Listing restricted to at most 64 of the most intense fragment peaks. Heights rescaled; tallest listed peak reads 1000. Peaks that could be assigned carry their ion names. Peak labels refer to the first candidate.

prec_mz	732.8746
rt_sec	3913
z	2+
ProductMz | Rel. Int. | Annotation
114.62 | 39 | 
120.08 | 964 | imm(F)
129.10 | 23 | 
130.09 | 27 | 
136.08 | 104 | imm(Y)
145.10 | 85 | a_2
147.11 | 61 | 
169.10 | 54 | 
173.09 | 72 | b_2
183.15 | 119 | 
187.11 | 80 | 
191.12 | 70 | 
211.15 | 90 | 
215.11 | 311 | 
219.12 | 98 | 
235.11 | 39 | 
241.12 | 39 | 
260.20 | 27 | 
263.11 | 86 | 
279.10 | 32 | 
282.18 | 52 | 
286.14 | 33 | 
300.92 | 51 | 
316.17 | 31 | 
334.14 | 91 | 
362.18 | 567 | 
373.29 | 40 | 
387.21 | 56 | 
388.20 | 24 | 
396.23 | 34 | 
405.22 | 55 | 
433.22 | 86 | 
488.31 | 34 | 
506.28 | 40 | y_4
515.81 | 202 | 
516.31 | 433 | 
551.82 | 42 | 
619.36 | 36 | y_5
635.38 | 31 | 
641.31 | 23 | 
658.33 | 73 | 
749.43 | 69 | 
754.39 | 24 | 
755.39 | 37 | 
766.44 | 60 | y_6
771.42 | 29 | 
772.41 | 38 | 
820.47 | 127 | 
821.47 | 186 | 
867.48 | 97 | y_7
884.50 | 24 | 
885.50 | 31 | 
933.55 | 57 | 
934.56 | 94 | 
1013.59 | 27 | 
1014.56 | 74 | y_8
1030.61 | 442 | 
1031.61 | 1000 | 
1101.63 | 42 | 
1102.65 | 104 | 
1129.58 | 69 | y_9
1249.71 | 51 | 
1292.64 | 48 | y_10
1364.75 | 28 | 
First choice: TAYDFTFLSMLR, probability 99%
Chemical formula: C68H101N15O19S | Mass error: +15.5 ppm | Matched intensity: 23% | Backbone bonds with an ion: 7 of 11 | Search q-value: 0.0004 | Residues whose order the peaks leave open: T1-A2, S9-R12
Likely interfering peptide: VDFAPLANFDLLK (2+, m/z 731.91): 147.11 -> y_1 | 215.11 -> b_2 | 260.20 -> y_2 | 362.18 -> b_3 | 373.29 -> y_3 | 488.31 -> y_4 | 749.43 -> y_6 | 820.47 -> y_7 | 933.55 -> y_8 | 1030.61 -> y_9

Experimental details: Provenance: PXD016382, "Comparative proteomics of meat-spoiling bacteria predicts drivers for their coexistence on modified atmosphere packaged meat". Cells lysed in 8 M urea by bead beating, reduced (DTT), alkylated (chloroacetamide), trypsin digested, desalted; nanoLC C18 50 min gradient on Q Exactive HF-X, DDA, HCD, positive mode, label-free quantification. The sample: material: bacterial cells; medium: meat simulation medium; time: exponential growth phase. Proteins were cut into peptides with trypsin. Fragmentation was carried out by HCD, with Q Exactive HF-X as the instrument.